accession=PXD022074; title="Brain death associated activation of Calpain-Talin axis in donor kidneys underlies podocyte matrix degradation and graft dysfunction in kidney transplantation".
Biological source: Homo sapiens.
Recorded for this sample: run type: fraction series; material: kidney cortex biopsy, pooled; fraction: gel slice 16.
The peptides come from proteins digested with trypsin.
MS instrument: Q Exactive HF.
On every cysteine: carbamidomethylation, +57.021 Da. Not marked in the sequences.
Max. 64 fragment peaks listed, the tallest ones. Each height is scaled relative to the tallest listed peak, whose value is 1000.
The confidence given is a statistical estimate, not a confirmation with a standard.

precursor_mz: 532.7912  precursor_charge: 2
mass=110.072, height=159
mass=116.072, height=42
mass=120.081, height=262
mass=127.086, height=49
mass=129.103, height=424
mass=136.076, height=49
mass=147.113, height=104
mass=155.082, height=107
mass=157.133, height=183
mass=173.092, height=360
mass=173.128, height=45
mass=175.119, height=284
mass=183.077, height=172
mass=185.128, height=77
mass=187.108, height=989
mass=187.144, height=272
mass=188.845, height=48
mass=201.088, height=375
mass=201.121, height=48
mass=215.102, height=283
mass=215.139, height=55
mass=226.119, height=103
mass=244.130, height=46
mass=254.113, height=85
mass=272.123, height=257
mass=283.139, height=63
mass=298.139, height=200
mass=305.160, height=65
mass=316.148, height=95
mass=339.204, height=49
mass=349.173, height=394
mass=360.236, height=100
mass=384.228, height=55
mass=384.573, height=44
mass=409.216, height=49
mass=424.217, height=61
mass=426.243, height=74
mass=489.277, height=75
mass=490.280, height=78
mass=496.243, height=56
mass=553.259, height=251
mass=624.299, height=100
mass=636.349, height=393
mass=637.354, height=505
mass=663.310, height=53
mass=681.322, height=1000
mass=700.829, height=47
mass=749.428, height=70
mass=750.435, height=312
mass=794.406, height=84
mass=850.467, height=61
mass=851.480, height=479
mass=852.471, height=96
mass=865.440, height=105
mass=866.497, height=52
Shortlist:
* DVTLFEGKR (99%)
Modifications: none; Chemical formula: C47H77N13O15; Theoretical neutral mass: 1063.5662 Da; Error: +1.5 ppm; Cleavages seen: 6 of 8; Observed mass: 1063.568 Da
Assigned peaks: 120.081 -> Imm-F, 175.119 -> y1, 187.108 -> a2, 215.102 -> b2, 298.139 -> b3-H2O, 316.148 -> b3, 360.236 -> y3, 489.277 -> y4, 636.349 -> y5, 749.428 -> y6, 850.467 -> y7